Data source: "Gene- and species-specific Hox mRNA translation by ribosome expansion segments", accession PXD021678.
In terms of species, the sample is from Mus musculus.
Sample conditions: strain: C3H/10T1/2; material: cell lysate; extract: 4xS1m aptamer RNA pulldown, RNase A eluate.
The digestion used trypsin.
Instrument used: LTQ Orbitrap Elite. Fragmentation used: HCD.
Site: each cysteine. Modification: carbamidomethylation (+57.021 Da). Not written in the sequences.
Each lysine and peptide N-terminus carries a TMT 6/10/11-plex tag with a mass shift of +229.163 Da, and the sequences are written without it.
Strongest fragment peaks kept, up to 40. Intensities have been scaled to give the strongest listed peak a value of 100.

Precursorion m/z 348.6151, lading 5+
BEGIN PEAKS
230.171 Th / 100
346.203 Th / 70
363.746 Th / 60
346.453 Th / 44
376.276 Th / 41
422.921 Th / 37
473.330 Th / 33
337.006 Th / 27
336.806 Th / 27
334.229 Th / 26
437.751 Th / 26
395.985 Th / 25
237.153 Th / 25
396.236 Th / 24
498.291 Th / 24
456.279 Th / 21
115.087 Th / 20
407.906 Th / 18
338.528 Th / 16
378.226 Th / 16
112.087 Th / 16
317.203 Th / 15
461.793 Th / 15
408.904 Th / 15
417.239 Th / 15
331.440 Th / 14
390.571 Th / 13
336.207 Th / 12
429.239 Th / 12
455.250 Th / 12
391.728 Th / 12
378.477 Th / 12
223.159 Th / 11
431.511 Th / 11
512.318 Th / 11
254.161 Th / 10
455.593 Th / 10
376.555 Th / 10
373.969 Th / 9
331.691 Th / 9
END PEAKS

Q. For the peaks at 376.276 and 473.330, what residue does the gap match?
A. gap=97.054; residue=proline (P); residue mass=97.053

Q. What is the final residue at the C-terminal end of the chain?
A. The residue is lysine (K).

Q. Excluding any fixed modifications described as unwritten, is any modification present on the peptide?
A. No, none to report.

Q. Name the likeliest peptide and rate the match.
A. SRPETGRPRPK - 0.99

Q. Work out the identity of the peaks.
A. 376.28 = y1, 473.33 = y2, 363.75 = y4++, 390.57 = y8+++, 422.92 = y9+++, 317.20 = b1, 237.15 = b2++, 429.24 = b6++, 338.53 = b7+++, 461.79 = y6-NH3++, 512.32 = y7-NH3++, 456.28 = b2-NH3, 112.09 = immonium R-NH3, 230.17 = cleaved tag

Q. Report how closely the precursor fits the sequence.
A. That is an error of +1.3 ppm, since the calculated m/z is 348.6146.

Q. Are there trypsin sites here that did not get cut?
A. None were missed.

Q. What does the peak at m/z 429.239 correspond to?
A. The m/z 429.239 peak is b6++, meaning the first 6 residues (SRPETG), charge 2+.

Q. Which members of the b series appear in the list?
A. b1, b2, b6 and b7.